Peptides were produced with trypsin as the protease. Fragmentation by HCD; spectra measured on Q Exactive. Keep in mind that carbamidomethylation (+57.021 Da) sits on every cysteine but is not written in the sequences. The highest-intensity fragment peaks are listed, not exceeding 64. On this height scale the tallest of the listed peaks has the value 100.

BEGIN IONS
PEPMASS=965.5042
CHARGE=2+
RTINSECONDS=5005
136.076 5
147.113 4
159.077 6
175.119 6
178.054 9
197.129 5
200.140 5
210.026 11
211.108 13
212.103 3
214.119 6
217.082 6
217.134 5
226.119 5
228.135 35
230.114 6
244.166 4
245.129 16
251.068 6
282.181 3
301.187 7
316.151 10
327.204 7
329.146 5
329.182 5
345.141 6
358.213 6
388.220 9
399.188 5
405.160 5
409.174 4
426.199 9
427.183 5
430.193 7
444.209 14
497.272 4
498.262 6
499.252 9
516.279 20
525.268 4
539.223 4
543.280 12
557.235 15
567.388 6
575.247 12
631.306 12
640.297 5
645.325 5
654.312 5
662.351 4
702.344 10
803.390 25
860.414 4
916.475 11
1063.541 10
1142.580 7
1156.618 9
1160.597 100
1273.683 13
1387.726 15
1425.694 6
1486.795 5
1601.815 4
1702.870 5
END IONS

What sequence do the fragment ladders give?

Since the precursor at m/z 965.5042 has charge 2+, its neutral mass is 1928.994 Da.

From a start of water plus a proton (19.018), the y ions read from the C-terminal end:
y1 147.113: +128.095 = K
y2 244.166: +97.053 = P
y3 301.187: +57.021 = G
y4 388.220: +87.033 = S
y5 516.279: +128.059 = Q
y6 631.306: +115.027 = D
y7 702.344: +71.038 = A
y8 803.390: +101.046 = T
y9 916.475: +113.085 = L/I
y10 1063.541: +147.066 = F
y11 1160.597: +97.056 = P
y12 1273.683: +113.086 = L/I
y13 1387.726: +114.043 = N
y14 1486.795: +99.069 = V
y15 1601.815: +115.020 = D
y16 1702.870: +101.055 = T
From the last y ion up to MH+: 227.13 = a gap consistent with A + R, or L/I + N, or Q + V

Take a proton (1.007) as the start and read the b series from the N-terminus:
b2 228.135: +227.128 = a gap consistent with A + R, or L/I + N, or Q + V
b3 329.182: +101.047 = T
b4 444.209: +115.027 = D
b5 543.280: +99.071 = V

Partial sequence: (227.128 Da)TDVNLPFLTADQSGPK. L is written for L/I.

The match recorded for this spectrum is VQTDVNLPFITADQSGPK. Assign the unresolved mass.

227.128 Da is VQ, whose residues add up to 227.127.
The whole peptide comes to 1928.984 Da, against 1928.994 measured.

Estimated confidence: 0.99
Labelled peaks: 147.113 y1; 244.166 y2; 301.187 y3; 388.220 y4; 516.279 y5; 631.306 y6; 702.344 y7; 803.390 y8; 916.475 y9; 1063.541 y10; 1160.597 y11; 1273.683 y12; 1387.726 y13; 1486.795 y14; 1601.815 y15; 1702.870 y16; 228.135 b2; 329.182 b3; 444.209 b4; 543.280 b5; 499.252 y5-NH3; 1142.580 y11-H2O; 211.108 b2-NH3; 426.199 b4-H2O; 427.183 b4-NH3; 525.268 b5-H2O; 640.297 b6-NH3; 200.140 a2; 212.103 int. QT-H2O; 214.119 int. VN; 217.082 int. TD; 217.134 int. PF-CO; 230.114 int. QT; 245.129 int. PF; 316.151 int. TDV; 327.204 int. VNL; 329.146 int. DVN; 345.141 int. QTD; 358.213 int. LPF; 430.193 int. TDVN; 645.325 int. PFITAD